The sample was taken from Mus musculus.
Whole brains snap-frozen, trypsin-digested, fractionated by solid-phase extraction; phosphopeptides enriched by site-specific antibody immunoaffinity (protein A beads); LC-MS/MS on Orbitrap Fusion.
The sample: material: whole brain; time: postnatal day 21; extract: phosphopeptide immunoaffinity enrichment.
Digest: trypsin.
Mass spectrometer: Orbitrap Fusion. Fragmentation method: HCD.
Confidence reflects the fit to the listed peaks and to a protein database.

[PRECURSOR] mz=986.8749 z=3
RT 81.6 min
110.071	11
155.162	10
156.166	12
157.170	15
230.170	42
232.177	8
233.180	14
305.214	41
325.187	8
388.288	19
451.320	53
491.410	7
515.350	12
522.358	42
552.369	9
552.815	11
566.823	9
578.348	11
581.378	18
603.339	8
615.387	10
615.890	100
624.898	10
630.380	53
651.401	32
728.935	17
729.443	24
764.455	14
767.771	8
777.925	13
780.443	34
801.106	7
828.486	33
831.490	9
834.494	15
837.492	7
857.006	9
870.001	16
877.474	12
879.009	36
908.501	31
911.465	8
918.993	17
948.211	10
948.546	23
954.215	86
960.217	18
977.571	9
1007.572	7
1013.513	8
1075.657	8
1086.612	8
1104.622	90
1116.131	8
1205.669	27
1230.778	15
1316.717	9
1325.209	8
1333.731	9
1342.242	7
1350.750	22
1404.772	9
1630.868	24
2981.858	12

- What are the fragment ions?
  y(1) at 451.320, y(2) at 522.358, y(3) at 651.401, y(4) at 780.443, y(5) at 908.501, y(6) at 1007.572, y(7) at 1104.622, y(7)++ at 552.815, y(8) at 1205.669, y(8)++ at 603.339, y(9) at 1333.731, y(10) at 1404.772, y(12) at 1630.868, b(2) at 515.350, b(3) at 630.380, b(4) at 729.443, b(5)++ at 581.378, b(8)++ at 777.925, b(10)++ at 877.474, y(7)-H2O at 1086.612, y(15)-H3PO4++ at 1116.131, b(6)-H3PO4 at 1230.778, b(6)-H3PO4++ at 615.890, b(8)-H3PO4++ at 728.935, b(9)-H3PO4++ at 764.455, b(10)-H3PO4++ at 828.486, b(11)-H3PO4++ at 879.009, b(11)-H2O++ at 918.993, prec-H3PO4+++ at 954.215, internal PVQ at 325.187, tag ion at 305.214

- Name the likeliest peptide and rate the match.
  [TMTpro]-PLDVK[TMTpro]S[Phospho]PEAQTPVQEEAK[TMTpro]
Estimated probability: 0.99

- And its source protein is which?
  Neurofilament heavy polypeptide (Nefh, P19246), residues 829 to 846.